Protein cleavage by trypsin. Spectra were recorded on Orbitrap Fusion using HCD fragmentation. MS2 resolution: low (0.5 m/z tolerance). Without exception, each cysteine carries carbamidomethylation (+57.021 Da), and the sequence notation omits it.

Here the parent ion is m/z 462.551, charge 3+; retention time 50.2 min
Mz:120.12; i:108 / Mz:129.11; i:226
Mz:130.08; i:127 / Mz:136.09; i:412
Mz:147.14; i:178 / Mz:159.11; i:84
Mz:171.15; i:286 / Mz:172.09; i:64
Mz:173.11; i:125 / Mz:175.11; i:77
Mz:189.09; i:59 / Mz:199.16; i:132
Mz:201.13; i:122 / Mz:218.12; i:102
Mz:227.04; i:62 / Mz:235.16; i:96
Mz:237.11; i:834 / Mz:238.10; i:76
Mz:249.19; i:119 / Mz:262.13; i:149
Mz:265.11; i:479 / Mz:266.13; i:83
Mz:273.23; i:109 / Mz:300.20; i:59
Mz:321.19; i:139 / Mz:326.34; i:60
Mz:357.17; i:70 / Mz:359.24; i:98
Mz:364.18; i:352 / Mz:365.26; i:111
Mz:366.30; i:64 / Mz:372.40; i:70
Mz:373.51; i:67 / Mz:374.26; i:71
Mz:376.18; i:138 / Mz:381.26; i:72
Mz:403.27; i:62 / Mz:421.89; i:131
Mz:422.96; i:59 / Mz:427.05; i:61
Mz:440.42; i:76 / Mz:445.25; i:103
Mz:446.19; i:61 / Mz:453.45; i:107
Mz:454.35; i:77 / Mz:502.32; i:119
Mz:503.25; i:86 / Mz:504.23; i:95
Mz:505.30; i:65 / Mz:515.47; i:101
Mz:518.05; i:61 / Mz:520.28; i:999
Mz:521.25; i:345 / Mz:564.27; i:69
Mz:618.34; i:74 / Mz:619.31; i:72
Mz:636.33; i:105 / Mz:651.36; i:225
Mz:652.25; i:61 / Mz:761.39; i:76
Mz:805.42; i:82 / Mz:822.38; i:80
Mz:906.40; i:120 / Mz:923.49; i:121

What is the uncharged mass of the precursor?
The expression (m/z − 1.00728) × 3 evaluates to 1384.631 Da.

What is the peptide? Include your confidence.
TYVVTGNMGSNDK (0.99)

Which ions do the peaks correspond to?
147.14 y1
262.13 y2
376.18 y3
520.28 y5
651.36 y6
326.34 y6^2
822.38 y8
265.11 b2
364.18 b3
564.27 b5
129.11 y1-H2O
374.26 y7-H2O^2
237.11 a2
359.24 b7-H2O^2 or y3-NH3
445.25 b4-H2O or y4-H2O
453.45 b9-H2O^2 or y9-H2O^2
906.40 y9-NH3 or b9-NH3
923.49 b9 or y9
136.09 imm Y
365.26 b3 isotope
521.25 y5 isotope
652.25 y6 isotope

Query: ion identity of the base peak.
At m/z 520.28 the ion is y5, which denotes the last 5 residues (GSNDK), charge 1+.

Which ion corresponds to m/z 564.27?
m/z 564.27 is labelled b5, which refers to the first 5 residues (TYVVT), charge 1+.